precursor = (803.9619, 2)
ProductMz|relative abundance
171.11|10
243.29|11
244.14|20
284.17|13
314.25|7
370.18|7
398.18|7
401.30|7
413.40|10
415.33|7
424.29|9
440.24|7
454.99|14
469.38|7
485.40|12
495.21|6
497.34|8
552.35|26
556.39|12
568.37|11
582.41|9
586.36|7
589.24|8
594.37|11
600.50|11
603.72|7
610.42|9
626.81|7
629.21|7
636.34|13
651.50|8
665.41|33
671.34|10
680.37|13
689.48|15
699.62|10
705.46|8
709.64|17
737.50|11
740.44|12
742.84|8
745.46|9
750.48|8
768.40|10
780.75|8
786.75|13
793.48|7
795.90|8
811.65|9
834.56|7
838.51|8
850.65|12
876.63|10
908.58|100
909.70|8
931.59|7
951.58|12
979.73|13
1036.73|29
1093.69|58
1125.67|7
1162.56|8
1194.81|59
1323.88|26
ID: VALETGGAPAALAAGIPK (prob. 99%)
Monoisotopic mass: 1605.9090 Da; Precursor error: +0.1 ppm; Share of listed intensity explained: 53%; Bond coverage: 12 of 17; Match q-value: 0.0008; Observed mass: 1605.909 Da; Order taken from the database: V1-A2, A11-L12, A14-I16, P17-K18
Labelled peaks: 171.11 b2 | 244.14 y2 | 284.17 b3 | 413.40 b4 | 454.99 y10^2+ | 485.40 y5 | 497.34 b5-NH3 | 556.39 y6 | 600.50 a7 | 610.42 b7-H2O | 651.50 y7-H2O | 671.34 a8 | 699.62 b8 | 740.44 y8 | 793.48 y9-H2O | 811.65 y9 | 908.58 y10 | 909.70 y10 13C | 979.73 y11 | 1036.73 y12 | 1093.69 y13 | 1194.81 y14 | 1323.88 y15

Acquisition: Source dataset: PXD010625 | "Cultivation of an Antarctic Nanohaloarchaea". Experimental condition: run type: fraction series; organism: Candidatus Nanohaloarchaeum antarcticus with Halorubrum lacusprofundi (enrichment co-culture); material: cells (whole cell protein extract); extract: SDS-PAGE gel slice, in-gel trypsin digest; fraction: gel slice 175-315 kDa. Digestion of the proteins employed trypsin. Analysis was carried out on Orbitrap Fusion Lumos. Fragments were measured at unit resolution, so match them within 0.5 m/z.